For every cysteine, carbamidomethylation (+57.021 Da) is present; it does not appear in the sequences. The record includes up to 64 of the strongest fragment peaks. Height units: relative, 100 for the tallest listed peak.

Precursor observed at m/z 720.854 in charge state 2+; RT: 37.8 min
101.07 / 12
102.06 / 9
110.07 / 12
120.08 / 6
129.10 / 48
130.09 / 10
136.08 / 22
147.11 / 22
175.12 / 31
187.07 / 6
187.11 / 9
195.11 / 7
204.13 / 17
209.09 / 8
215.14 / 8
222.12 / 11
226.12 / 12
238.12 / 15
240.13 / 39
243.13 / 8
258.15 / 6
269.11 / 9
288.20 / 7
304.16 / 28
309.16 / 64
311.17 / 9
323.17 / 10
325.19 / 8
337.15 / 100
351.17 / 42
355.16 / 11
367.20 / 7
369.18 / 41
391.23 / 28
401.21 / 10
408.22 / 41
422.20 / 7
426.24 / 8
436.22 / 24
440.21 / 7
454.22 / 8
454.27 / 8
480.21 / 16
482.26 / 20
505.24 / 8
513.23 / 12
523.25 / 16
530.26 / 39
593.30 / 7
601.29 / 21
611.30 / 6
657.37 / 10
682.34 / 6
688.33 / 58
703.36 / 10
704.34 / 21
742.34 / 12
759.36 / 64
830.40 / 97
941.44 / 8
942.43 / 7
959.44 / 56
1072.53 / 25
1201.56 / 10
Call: (-17.03)-QKELEAASAPEER
Posterior probability: 99%
Lower-ranked matches: n/a
Mods: cyclisation to pyroglutamate on the N-terminus
Theoretical neutral mass: 1439.6892 Da
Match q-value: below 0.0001
Protein match: Eukaryotic translation initiation factor 4 gamma 3 (EIF4G3, O43432)
Order not fixed by the main ion series: Q1-K2, P10-E11
Fragment annotation: 101.07 -> immonium Q; 102.06 -> immonium E; 175.12 -> y1; 215.14 -> internal-EL-CO; 222.12 -> b2-H2O; 240.13 -> b2; 243.13 -> internal-EL; 258.15 -> internal-KE; 304.16 -> y2; 351.17 -> b3-H2O; 369.18 -> b3; 482.26 -> b4; 513.23 -> y4-NH3; 530.26 -> y4; 593.30 -> b5-H2O; 601.29 -> y5; 611.30 -> b5; 682.34 -> b6; 688.33 -> y6; 742.34 -> y7-NH3; 759.36 -> y7; 830.40 -> y8; 941.44 -> y9-H2O; 959.44 -> y9; 1072.53 -> y10; 1201.56 -> y11

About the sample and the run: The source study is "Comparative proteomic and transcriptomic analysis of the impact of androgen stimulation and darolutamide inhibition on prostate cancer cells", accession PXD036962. Origin (species): Homo sapiens. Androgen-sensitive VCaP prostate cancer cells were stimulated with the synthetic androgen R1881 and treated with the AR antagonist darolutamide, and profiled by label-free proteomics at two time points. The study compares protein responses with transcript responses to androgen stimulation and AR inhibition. Experimental condition: strain: VCaP; material: prostate cancer cell line. enzyme=trypsin. MS instrument: Q Exactive Plus | fragmentation: HCD.